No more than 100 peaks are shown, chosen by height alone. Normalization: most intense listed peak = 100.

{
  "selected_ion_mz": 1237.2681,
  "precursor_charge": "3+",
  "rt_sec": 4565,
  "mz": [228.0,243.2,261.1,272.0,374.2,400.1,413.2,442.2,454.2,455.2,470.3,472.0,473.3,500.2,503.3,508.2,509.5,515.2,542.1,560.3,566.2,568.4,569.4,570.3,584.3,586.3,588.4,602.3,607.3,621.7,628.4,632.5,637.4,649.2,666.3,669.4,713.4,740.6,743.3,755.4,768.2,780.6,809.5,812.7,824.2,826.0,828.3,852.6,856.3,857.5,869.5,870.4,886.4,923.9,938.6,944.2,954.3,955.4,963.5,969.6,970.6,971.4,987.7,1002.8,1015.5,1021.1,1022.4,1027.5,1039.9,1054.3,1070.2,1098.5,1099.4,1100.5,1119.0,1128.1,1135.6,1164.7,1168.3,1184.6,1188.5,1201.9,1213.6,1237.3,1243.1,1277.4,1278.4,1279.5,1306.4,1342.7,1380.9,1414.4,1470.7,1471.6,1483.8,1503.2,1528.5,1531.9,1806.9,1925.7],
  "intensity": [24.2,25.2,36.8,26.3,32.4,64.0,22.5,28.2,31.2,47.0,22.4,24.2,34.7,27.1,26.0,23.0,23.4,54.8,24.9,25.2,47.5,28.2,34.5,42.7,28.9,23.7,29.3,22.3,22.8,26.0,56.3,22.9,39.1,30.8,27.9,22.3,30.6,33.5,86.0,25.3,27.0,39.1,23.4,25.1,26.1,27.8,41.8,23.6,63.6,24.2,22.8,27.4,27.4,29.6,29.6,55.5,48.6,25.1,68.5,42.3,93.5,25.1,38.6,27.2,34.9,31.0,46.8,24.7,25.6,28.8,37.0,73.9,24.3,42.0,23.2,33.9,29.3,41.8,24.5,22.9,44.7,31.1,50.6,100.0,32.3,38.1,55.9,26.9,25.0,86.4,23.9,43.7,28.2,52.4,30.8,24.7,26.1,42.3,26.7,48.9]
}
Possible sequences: {"TLPYLVSNVIELLDVDPNDQEEDGANIDLDSQR[+10.0083]": "confident, 99%"}
Molecular formula: C152[13C]6H251N37[15N]4O61 | Precursor mass error: -1.5 ppm | Matched intensity: 35% | Protein match: 26S proteasome regulatory subunit 6A (PSMC3, P17980) | Observed mass: 3708.782 Da | Order taken from the database: T1-L5, V6-V9, E11-L13, D14-V15, P17-Q20, G24-A25, S31-R33
Interpreted peaks:
mz,ion
970.6,y8
1342.7,b12 or y12
743.3,y6
1098.5,y10
963.5,y17²⁺
400.1,y3
856.3,y7
628.4,y5
515.2,y4
1471.6,y13
1213.6,y11
1925.7,y17
570.3,b5-H2O
1100.5,b10
987.7,b9
1128.1,y20²⁺
1021.1,y18²⁺
588.4,b5
870.4,b8-H2O
560.3,a5
1306.4,b23²⁺
1503.2,y27-H2O²⁺
1099.4,y10 13C
857.5,y7 13C
1119.0,y20-H2O²⁺
1184.6,y21²⁺ or b21²⁺
607.3,y11²⁺
669.4,b6-H2O

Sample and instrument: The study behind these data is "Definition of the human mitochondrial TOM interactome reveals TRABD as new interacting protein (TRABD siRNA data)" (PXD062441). The sample was obtained from Homo sapiens. The sample: strain: HEK293 Flp-In T-REx; material: whole cell lysate; medium: SILAC DMEM high glucose with 10% dialyzed FBS; time: 72 h after siRNA transfection; silac mix: TRABD siRNA versus non-targeting siRNA. The protease used was trypsin. Acquisition details: instrument Orbitrap Ascend, fragmentation HCD. Low-resolution MS/MS; allow 0.5 m/z on fragment masses.